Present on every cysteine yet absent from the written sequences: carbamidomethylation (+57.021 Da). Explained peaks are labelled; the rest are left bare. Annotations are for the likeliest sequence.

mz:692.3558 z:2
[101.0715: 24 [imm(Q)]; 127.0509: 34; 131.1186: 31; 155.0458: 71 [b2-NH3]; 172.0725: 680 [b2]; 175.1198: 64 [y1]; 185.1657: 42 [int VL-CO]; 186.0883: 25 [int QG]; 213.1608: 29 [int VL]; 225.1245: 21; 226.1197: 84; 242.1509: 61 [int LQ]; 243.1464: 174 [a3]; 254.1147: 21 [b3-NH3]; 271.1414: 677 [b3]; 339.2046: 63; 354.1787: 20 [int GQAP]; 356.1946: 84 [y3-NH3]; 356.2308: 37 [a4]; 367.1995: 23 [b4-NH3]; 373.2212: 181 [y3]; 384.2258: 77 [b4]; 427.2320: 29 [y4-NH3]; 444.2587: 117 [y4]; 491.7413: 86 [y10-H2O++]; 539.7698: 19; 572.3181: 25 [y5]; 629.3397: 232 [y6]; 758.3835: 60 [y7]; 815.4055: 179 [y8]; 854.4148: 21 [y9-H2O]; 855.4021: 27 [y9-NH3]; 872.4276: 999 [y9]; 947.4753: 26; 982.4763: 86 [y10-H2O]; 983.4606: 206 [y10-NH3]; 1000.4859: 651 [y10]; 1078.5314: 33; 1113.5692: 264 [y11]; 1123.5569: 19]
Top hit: GNVLQGGEGQAPTR 99%
Elemental formula: C56H94N20O21
Monoisotopic mass: 1382.6902 Da
Mass error: +4.9 ppm
Intensity explained: 94%
Bond coverage: 11 of 13
Species: Homo sapiens

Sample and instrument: The sample was obtained from Homo sapiens. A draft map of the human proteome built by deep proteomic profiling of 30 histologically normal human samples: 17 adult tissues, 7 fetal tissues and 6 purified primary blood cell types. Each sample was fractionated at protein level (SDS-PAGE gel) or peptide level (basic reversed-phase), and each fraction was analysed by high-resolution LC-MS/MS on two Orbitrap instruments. Recorded for this sample: clinical group: histologically normal; time: adult; material: heart; extract: basic reversed-phase peptide fractionation; method: basic reversed-phase fractionation, LTQ Orbitrap Velos; fraction: 13. Dissociation method: HCD.